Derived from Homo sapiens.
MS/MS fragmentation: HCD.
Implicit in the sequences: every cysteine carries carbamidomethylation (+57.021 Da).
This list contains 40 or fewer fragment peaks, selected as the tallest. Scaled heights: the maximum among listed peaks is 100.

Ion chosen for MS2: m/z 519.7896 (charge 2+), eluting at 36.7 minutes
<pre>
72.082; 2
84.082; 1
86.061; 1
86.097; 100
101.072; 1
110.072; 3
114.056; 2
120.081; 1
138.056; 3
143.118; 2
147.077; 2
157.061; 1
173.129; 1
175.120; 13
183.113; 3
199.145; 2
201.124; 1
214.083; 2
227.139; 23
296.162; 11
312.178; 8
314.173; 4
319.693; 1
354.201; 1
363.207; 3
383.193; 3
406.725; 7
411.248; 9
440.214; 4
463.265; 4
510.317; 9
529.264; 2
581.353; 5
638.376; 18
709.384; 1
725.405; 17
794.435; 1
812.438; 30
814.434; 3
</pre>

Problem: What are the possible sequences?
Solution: [Acetyl]-AISSGAVVHR
Posterior probability: 0.99

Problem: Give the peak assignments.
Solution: y1 at 175.120, y2 at 312.178, y3 at 411.248, y4 at 510.317, y5 at 581.353, y6 at 638.376, y6 2+ at 319.693, y7 at 725.405, y7 2+ at 363.207, y8 at 812.438, y8 2+ at 406.725, y9 2+ at 463.265, b1 at 114.056, b2 at 227.139, b3 at 314.173, b6 at 529.264, y7-H2O 2+ at 354.201, y8-H2O at 794.435, b3-H2O at 296.162, b4-H2O at 383.193, b5-H2O at 440.214, b8-H2O at 709.384, a1 at 86.061, a2 at 199.145, internal IS-CO at 173.129, internal IS-H2O at 183.113, internal IS at 201.124, Imm-V at 72.082, Imm-L/I at 86.097, Imm-H at 110.072

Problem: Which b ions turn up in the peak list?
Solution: b1, b2, b3 and b6.

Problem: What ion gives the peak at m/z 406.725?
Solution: mz=406.725; ion=y8 2+; description=the last 8 residues (SSGAVVHR), charge 2+

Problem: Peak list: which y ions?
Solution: y1, y2, y3, y4, y5, y6, y7, y8 and y9.